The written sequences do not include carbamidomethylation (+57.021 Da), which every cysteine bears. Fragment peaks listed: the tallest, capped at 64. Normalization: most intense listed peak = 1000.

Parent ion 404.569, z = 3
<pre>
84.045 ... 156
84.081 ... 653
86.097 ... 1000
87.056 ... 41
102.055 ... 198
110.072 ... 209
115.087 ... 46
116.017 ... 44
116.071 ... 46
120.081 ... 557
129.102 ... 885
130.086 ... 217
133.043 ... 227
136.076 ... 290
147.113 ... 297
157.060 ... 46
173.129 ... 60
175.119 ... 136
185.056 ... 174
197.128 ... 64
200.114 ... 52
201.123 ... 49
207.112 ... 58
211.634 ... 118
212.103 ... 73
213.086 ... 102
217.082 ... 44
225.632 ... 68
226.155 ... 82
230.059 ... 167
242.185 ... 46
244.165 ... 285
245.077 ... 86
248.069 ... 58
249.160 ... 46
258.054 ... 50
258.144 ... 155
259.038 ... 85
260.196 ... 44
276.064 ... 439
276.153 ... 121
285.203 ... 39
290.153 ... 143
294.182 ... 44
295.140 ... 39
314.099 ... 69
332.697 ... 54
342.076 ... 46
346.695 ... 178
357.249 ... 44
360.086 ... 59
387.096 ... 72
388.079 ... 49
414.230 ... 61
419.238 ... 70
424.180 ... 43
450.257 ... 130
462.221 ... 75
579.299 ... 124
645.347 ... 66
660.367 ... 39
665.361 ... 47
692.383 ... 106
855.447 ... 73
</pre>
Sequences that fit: {"[Carbamyl]-RIHELYLPK": "moderate"}
Neutral mass: 1210.685 Da
Peak labels:
m/z 147.113: y1
m/z 244.165: y2
m/z 357.249: y3
m/z 200.114: b1
m/z 450.257: b3
m/z 225.632: b3++
m/z 579.299: b4
m/z 290.153: b4++
m/z 692.383: b5
m/z 346.695: b5++
m/z 855.447: b6
m/z 129.102: y1-H2O
m/z 130.086: y1-NH3
m/z 226.155: y2-H2O
m/z 285.203: a2
m/z 84.045: imm. E-H2O
m/z 84.081: imm. K-NH3
m/z 86.097: imm. L/I
m/z 102.055: imm. E
m/z 110.072: imm. H
m/z 136.076: imm. Y

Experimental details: The protease used was trypsin.